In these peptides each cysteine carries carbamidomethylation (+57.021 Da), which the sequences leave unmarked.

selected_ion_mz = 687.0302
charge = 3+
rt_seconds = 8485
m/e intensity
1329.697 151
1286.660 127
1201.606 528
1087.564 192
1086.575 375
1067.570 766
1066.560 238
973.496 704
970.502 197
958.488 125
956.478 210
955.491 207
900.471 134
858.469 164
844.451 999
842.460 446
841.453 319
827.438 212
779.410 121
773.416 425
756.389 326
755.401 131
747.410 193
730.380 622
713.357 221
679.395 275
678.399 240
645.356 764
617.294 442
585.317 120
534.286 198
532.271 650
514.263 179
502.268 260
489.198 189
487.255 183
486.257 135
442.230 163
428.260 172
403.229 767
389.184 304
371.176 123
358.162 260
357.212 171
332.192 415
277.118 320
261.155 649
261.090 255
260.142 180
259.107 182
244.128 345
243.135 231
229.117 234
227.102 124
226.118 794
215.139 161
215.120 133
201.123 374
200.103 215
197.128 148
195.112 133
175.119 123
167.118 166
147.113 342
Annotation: 147.113 y(1) +K, 261.155 y(2) +N, 332.192 y(3) +A, 403.229 y(4) +A, 532.271 y(5) +E, 645.356 y(6) +I, 773.416 y(7) +Q, 844.451 y(8) +A, 1201.606 y(11) +DLE, 1329.697 y(12) +K, 779.410 y(14)(2+) +DL, 900.471 y(16)(2+) +EI, 260.142 b(2) +KM, 389.184 b(3) +E, 502.268 b(4) +I, 617.294 b(5) +D, 730.380 b(6) +L, 858.469 b(7) +K, 973.496 b(8) +D, 487.255 b(8)(2+), 1086.575 b(9) +L, 1286.660 b(11) +EA, 244.128 y(2)-17, 514.263 y(5)-18, 755.401 y(7)-18, 756.389 y(7)-17, 371.176 b(3)-18, 713.357 b(6)-17, 841.453 b(7)-17, 955.491 b(8)-18, 956.478 b(8)-17, 200.103 internal-AQ, 201.123 internal-ID-28, 215.139 internal-EI-28, 229.117 internal-ID, 243.135 internal-EI, 261.090 internal-ME, 357.212 internal-DLK, 358.162 internal-EID, 442.230 internal-LEAQ, 486.257 internal-KDLE, 489.198 internal-MEID
Assignment: KMEIDLKDLEAQIEAANK
Confidence: 0.99
Not ruled out: -
Molecular formula: C88H151N23O31S
Theoretical neutral mass: 2058.0667 Da
Precursor mass error: +1.0 ppm
Cleavages seen: 16 of 17
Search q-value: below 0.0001
Precursor neutral mass: 2058.069 Da

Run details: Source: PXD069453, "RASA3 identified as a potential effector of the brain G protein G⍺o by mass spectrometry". The sample derives from Mus musculus. Recorded for this sample: material: whole brain lysate immunoprecipitate; treatment: anti-Gαo IP, GDP; dose: 100 µM nucleotide; extract: gel plug in-gel tryptic digest. The digestion used trypsin. Tandem mass spectra were obtained on Q Exactive Plus by means of HCD fragmentation.